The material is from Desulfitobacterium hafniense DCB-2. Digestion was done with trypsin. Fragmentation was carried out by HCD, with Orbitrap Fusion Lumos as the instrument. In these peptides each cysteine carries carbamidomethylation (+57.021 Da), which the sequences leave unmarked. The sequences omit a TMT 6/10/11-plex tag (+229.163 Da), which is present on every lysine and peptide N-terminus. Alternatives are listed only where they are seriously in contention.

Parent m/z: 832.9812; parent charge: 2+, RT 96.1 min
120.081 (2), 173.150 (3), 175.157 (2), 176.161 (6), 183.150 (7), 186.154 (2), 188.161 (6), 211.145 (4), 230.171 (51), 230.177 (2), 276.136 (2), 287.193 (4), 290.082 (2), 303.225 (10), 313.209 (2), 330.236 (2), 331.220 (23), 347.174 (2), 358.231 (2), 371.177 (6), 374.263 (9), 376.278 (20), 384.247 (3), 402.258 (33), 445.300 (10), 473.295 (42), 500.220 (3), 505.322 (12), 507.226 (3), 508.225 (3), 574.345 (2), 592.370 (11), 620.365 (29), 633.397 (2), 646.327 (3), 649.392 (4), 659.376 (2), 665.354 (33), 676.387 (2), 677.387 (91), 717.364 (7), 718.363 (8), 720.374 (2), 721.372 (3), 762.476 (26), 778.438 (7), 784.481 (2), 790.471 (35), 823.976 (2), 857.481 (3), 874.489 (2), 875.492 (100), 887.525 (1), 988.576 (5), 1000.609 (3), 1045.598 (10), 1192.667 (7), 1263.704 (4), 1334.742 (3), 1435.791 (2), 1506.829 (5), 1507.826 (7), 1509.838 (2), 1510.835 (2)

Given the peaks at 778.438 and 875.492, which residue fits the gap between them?
The two peaks differ by 97.054; this matches proline (P), residue mass 97.053.

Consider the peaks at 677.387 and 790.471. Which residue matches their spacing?
The separation is 113.084, consistent with leucine or isoleucine (L/I) at residue mass 113.084.

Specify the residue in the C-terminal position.
Residue: lysine (K).

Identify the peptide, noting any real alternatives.
TAAFGIPICEK
ID confidence: 99%

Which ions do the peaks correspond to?
120.081 is Imm-F, 183.150 is internal-IP-CO, 211.145 is internal-IP, 230.171 is tag ion, 276.136 is internal-AFG, 290.082 is internal-CE, 303.225 is a1, 331.220 is b1, 347.174 is internal-AAFG, 371.177 is internal-PIC, 374.263 is a2, 376.278 is y1, 384.247 is b2-H2O, 402.258 is b2, 445.300 is a3, 473.295 is b3, 500.220 is internal-PICE, 505.322 is y2, 592.370 is a4, 620.365 is b4, 649.392 is a5, 659.376 is b5-H2O, 665.354 is y3, 677.387 is b5, 762.476 is a6, 778.438 is y4, 790.471 is b6, 823.976 is prec-H2O++, 857.481 is y5-H2O, 875.492 is y5, 887.525 is b7, 988.576 is y6, 1000.609 is b8, 1045.598 is y7, 1192.667 is y8, 1263.704 is y9, 1334.742 is y10

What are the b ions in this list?
b1, b2, b3, b4, b5, b6, b7 and b8.

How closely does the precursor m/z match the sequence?
We calculate m/z 832.9759, so the error is +6.3 ppm.

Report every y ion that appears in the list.
y1, y2, y3, y4, y5, y6, y7, y8, y9 and y10.